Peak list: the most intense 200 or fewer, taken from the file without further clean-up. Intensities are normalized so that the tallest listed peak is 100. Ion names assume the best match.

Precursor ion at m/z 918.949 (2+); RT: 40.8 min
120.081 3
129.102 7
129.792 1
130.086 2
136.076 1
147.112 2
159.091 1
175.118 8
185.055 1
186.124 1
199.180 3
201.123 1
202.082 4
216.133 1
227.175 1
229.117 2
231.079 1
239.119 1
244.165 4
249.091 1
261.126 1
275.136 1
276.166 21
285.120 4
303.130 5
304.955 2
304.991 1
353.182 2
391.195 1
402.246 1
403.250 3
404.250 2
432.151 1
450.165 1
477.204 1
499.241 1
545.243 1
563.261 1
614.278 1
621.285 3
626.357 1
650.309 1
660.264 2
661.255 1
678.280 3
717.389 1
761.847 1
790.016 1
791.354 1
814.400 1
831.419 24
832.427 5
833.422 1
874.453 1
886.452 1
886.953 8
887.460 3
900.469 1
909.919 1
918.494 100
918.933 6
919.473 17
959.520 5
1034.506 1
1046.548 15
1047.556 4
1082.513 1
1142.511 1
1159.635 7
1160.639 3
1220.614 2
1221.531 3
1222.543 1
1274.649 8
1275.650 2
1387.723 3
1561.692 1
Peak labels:
| m/z | ion |
|---|---|
| 175.12 | y1 |
| 276.17 | y2 |
| 391.20 | y3 |
| 621.29 | y5 |
| 831.42 | y7 |
| 959.52 | y8 |
| 1046.55 | y9 |
| 1159.64 | y10 |
| 1274.65 | y11 |
| 1387.72 | y12 |
| 202.08 | b2 |
| 303.13 | b3 |
| 450.17 | b4 |
| 678.28 | b6 |
| 791.35 | b7 |
| 814.40 | y7-NH3 |
| 185.06 | b2-NH3 |
| 285.12 | b3-H2O |
| 432.15 | b4-H2O |
| 545.24 | b5-H2O |
| 614.28 | b6-CH4SO |
| 660.26 | b6-H2O |
| 661.26 | b6-NH3 |
| 275.14 | a3 |
| 886.95 | precursor-CH4SO^2 |
| 201.12 | internal IS |
| 216.13 | internal SK |
| 229.12 | internal LD |
| 231.08 | internal TM(ox)-H2O |
| 249.09 | internal TM(ox) |
| 261.13 | internal M(ox)L |
| 477.20 | internal TM(ox)LD |
| 832.43 | y7 M+1 |
| 887.46 | precursor-CH4SO^2 M+1 |
| 1047.56 | y9 M+1 |
| 1160.64 | y10 M+1 |
| 1275.65 | y11 M+1 |
Ranked matches:
1) SNTM(ox)LDISKPITEDTR [high]
Modified residues: oxidation on M4
Calculated monoisotopic mass: 1835.8935 Da
Explained intensity: 46%
Protein: Cilia- and flagella-associated protein 161 (Cfap161, Q6P8Y0)
Residues: 278-293
Observed mass: 1835.883 Da
Residues whose order the peaks leave open: S1-N2, P10-I11, T12-E13

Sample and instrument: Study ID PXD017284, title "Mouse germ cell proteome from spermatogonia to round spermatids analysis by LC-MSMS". Sample species: Mus musculus. Sample details: material: male germ cells; time: round spermatids; fraction: fraction 1. The peptides result from digestion with trypsin. Spectra from Q Exactive HF, fragmentation method HCD.